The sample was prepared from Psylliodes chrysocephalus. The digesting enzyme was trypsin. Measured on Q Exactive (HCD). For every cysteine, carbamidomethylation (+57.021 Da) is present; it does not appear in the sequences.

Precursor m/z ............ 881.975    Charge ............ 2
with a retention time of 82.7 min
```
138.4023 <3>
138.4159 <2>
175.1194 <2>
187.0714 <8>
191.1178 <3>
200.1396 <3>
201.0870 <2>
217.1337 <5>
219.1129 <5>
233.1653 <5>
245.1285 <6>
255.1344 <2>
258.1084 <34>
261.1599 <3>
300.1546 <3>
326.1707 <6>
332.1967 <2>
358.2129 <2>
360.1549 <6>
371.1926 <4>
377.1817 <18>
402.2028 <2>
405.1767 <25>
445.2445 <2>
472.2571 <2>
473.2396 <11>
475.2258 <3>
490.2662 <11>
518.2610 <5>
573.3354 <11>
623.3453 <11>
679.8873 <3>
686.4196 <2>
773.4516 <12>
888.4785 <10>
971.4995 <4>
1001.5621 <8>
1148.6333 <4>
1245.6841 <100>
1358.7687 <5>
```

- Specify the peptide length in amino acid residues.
  The peptide is 16 residues long.

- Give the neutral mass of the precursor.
  1761.935 Da, found by subtracting 1.00728 from the m/z and multiplying the difference by 2.

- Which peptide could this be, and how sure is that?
  GEAFIPFIDSLPSLTR 99%

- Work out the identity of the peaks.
  175.1194  y(1)
573.3354  y(5)
686.4196  y(6)
773.4516  y(7)
888.4785  y(8)
1001.5621  y(9)
1148.6333  y(10)
1245.6841  y(11)
623.3453  y(11)++
1358.7687  y(12)
679.8873  y(12)++
187.0714  b(2)
258.1084  b(3)
405.1767  b(4)
518.2610  b(5)
377.1817  a(4)
490.2662  a(5)
191.1178  internal AF-CO
201.0870  internal EA
217.1337  internal PF-CO
219.1129  internal AF
233.1653  internal FI-CO
245.1285  internal PF
261.1599  internal FI
332.1967  internal AFI
358.2129  internal FIP
473.2396  internal PFID

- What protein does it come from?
  Tr-type G domain-containing protein (PSYICH_LOCUS9726, A0A9P0D2Z0), residues 377 to 392.

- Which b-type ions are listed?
  b2, b3, b4 and b5.

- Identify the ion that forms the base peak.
  That peak, m/z 1245.6841, is y(11): the last 11 residues (PFIDSLPSLTR), charge 1+.